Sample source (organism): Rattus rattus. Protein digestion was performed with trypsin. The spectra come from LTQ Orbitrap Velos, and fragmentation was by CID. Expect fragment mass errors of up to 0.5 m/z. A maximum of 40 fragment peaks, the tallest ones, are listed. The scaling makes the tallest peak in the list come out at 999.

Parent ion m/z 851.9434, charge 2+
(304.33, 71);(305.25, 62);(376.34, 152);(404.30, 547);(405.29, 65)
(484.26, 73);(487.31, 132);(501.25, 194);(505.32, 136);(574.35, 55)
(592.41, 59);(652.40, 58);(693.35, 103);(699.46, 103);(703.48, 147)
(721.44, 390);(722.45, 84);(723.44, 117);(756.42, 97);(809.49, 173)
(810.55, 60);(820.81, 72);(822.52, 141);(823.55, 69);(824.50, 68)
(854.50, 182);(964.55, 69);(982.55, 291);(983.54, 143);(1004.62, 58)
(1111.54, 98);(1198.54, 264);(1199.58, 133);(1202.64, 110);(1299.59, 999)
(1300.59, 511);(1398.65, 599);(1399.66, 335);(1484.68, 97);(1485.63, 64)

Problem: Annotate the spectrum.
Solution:
- y4, 501.25
- y6 +PT, 699.46
- y7 +G, 756.42
- y9 +EP, 982.55
- y10 +E, 1111.54
- y11 +S, 1198.54
- y12 +T, 1299.59
- b2 +[iTRAQ8plex]-VT, 505.32
- b3 +S, 592.41
- b4 +E, 721.44
- b7 +EPG, 1004.62
- b9 +PT, 1202.64
- y4-NH3, 484.26
- y9-H2O, 964.55
- b2-H2O, 487.31
- b3-H2O, 574.35
- b4-H2O, 703.48
- a1, 376.34
- a4, 693.35
- a5, 822.52
- b1 or y3, 404.30
- b4 isotope, 722.45
- y9 isotope, 983.54
- y11 isotope, 1199.58
- y12 isotope, 1300.59

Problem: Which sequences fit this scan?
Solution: [iTRAQ8plex]-VTSEEPGPTPQTR - 99%

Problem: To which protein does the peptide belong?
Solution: Enhancer trap locus 4 (Etl4, A0A8I6GEH8, Rattus norvegicus), residues 1137 to 1149 (not unique: other genes encoding it, 1).

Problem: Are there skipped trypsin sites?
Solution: No missed cleavages.

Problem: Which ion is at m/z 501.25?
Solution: At m/z 501.25: y4, corresponding to the last 4 residues (PQTR), charge 1+.